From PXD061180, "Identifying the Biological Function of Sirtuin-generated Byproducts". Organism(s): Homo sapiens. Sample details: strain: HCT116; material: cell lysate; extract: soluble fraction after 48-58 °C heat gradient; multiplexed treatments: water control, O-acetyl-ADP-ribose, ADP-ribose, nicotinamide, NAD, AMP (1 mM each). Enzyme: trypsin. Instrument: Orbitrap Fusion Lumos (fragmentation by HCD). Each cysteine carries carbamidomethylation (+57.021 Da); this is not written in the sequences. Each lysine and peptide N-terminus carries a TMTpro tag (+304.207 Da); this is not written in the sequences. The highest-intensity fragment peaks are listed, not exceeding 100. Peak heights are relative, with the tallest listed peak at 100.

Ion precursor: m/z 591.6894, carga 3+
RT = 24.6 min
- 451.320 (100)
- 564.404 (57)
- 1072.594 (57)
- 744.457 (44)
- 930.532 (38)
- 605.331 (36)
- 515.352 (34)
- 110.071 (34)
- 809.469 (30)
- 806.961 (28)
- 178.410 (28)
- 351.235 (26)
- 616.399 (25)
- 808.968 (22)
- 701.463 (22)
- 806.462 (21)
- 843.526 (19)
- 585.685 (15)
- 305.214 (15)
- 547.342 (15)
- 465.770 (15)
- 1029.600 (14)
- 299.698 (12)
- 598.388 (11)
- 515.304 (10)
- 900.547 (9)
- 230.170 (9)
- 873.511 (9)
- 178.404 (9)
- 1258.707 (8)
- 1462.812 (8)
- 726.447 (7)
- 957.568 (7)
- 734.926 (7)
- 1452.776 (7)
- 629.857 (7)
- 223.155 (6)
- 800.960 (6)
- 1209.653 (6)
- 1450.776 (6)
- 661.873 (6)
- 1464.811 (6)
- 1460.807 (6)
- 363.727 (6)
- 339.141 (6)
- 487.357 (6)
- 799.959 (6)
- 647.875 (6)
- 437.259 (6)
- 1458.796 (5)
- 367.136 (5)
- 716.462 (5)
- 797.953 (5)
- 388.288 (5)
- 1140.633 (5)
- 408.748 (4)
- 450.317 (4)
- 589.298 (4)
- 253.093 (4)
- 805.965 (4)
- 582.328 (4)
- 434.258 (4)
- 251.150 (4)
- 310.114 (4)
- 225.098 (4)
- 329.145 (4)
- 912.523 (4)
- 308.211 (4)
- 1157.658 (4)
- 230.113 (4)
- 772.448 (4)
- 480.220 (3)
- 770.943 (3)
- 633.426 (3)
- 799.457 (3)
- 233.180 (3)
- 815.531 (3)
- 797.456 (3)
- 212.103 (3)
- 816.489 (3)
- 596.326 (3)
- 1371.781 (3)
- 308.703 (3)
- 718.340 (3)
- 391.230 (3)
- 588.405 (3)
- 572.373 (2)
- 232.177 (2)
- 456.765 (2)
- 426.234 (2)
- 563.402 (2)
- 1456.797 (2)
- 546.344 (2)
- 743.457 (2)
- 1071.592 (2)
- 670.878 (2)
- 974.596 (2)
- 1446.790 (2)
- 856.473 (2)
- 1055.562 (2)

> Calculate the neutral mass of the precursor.
Neutral mass = 3 × (m/z − 1.00728) = 1772.046 Da.

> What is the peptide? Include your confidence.
PLTQVGGDHIK
Probability: 0.99

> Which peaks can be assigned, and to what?
451.320 (y1 +K); 564.404 (y2 +I); 701.463 (y3 +H); 351.235 (y3++); 816.489 (y4 +D); 408.748 (y4++); 873.511 (y5 +G); 437.259 (y5++); 930.532 (y6 +G); 465.770 (y6++); 1029.600 (y7 +V); 515.304 (y7++); 1157.658 (y8 +Q); 1258.707 (y9 +T); 629.857 (y9++); 1371.781 (y10 +L); 515.352 (b2 +PL); 616.399 (b3 +T); 744.457 (b4 +Q); 843.526 (b5 +V); 900.547 (b6 +G); 957.568 (b7 +G); 1072.594 (b8 +D); 1209.653 (b9 +H); 605.331 (b9++); 661.873 (b10++ +I); 799.457 (y4-NH3); 912.523 (y6-H2O); 456.765 (y6-H2O++); 1140.633 (y8-NH3); 598.388 (b3-H2O); 726.447 (b4-H2O); 1055.562 (b8-NH3); 596.326 (b9-H2O++); 487.357 (a2); 588.405 (a3); 716.462 (a4); 815.531 (a5); 585.685 (p-H2O+++); 212.103 (int(TQ-H2O)); 223.155 (int(HI-CO)); 225.098 (int(DH-CO)); 230.113 (int(TQ)); 251.150 (int(HI)); 253.093 (int(DH)); 310.114 (int(GDH)); 329.145 (int(VGGD)); 367.136 (int(GGDH)); 110.071 (Imm-H); 305.214 (cleaved tag)